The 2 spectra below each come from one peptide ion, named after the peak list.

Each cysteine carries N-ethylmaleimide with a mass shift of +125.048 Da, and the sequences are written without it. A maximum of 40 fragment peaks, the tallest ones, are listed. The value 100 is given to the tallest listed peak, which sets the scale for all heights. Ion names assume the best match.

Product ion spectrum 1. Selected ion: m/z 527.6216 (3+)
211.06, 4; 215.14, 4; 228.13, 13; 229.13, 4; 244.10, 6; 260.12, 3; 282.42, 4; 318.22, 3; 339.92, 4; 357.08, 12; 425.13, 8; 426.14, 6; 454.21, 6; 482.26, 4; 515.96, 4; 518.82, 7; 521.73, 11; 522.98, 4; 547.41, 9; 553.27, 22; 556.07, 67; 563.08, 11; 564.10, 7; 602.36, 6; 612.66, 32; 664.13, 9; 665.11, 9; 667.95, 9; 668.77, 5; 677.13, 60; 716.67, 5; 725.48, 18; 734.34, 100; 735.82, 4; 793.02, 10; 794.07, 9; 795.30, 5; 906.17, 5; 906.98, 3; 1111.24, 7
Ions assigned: 563.08 is y4 | 664.13 is y5 +T | 793.02 is y6 +E | 906.17 is y7 +I | 556.07 is y9^2+ +GF | 612.66 is y10^2+ +L | 677.13 is y11^2+ +E | 734.34 is y12^2+ +N | 228.13 is b2 +IN | 357.08 is b3 +E | 547.41 is y9-NH3^2+ | 667.95 is y11-H2O^2+ | 725.48 is y12-NH3^2+ | 339.92 is b3-NH3 | 906.98 is y7 M+1
Best hit: INELGFIETPYRK via the M+1 peak [firm]
Molecular formula: C73H114N18O21 | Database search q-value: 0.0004

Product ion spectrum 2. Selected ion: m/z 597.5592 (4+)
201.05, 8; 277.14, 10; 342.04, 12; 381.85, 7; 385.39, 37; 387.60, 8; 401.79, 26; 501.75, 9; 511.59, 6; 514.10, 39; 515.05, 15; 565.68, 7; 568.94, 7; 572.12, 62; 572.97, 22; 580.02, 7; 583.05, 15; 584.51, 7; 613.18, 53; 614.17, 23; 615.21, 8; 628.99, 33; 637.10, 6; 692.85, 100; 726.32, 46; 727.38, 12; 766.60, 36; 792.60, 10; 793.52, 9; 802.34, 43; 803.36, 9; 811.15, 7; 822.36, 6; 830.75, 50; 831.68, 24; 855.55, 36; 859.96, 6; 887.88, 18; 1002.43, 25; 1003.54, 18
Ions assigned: 385.39 is y3 +PLR | 514.10 is y4 +E | 613.18 is y5 +V | 726.32 is y6 +L | 855.55 is y7 +E | 1002.43 is y8 +F | 501.75 is y8^2+ | 565.68 is y9^2+ +Q | 792.60 is y13^2+ | 802.34 is b8 | 401.79 is b8^2+ | 572.12 is b11^2+ +PED | 381.85 is b11^3+ | 628.99 is b12^2+ +L | 692.85 is b13^2+ +Q | 766.60 is b14^2+ +F | 830.75 is b15^2+ +E | 887.88 is b16^2+ +L | 515.05 is y4 M+1 | 727.38 is y6 M+1 | 803.36 is b8 M+1 | 1003.54 is y8 M+1
Best hit: SHHNVGGLPEDLQFELVEPLR via the M+1 peak [firm]
Molecular formula: C106H164N30O33 | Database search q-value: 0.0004

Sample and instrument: Proteolytic enzyme: trypsin. Measured on Orbitrap Fusion Lumos (HCD). Fragment m/z values are accurate only to about 0.5.